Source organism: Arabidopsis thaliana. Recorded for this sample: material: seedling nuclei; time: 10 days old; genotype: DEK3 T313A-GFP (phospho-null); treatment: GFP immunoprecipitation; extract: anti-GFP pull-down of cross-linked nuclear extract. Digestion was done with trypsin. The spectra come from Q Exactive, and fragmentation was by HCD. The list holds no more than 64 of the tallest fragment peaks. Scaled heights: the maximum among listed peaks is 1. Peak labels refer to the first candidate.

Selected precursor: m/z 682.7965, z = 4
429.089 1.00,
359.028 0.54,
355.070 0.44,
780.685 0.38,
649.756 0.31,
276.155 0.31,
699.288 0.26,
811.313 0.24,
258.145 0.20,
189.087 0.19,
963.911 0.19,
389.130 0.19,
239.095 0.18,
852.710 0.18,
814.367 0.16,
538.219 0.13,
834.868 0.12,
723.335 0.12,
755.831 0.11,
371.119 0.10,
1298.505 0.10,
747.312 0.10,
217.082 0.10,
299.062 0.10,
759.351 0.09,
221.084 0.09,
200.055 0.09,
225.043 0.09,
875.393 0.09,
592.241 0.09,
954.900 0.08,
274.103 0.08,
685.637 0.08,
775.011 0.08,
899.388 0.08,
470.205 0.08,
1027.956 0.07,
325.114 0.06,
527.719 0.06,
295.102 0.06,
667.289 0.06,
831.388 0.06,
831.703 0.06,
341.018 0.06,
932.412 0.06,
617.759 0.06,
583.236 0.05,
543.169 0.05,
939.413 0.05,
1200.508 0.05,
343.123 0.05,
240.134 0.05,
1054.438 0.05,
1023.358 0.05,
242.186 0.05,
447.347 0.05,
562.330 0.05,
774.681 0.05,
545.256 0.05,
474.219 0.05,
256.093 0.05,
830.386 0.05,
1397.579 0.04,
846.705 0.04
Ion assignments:
N(deam)T-CO internal: 189.087
N(deam)T internal: 217.082
IK internal: 242.186
GN(deam)T-H2O internal: 256.093
y2-H2O: 258.145
GN(deam)T internal: 274.103
y2: 276.155
b4-H2O: 371.119
b4: 389.130
y8(2+): 470.205
y4-CH4SO: 474.219
y9(2+): 527.719
y4: 538.219
b6-H2O: 543.169
y10-H2O(2+): 583.236
y10(2+): 592.241
y11-CH4SO(2+): 617.759
y11(2+): 649.756
y12-CH4SO(2+): 667.289
y18(3+): 685.637
y12(2+): 699.288
y19(3+): 723.335
y13-NH3(2+): 747.312
y13(2+): 755.831
y21(3+): 780.685
y7: 811.313
y22(3+): 814.367
y15(2+): 834.868
y23(3+): 852.710
y16(2+): 899.388
y8: 939.413
y17-H2O(2+): 954.900
y17(2+): 963.911
y18(2+): 1027.956
y9: 1054.438
b12-H2O: 1200.508
y11: 1298.505
y12: 1397.579
ID: DGN(deam)TGDIKEEGTLVDEDKGTDM(ox)DEK
Est. probability: 90%
Other candidates: -
Modified residues: deamidation on N3 and oxidation on M22
Molecular formula: C108H174N28O52S
Calculated monoisotopic mass: 2727.1553 Da
Share of listed intensity explained: 57%
Cleavages seen: 17 of 24
Stretches of unproven order: D1-G2, G5-D6, G11-T12, G19-D21, M22-D23, E24-K25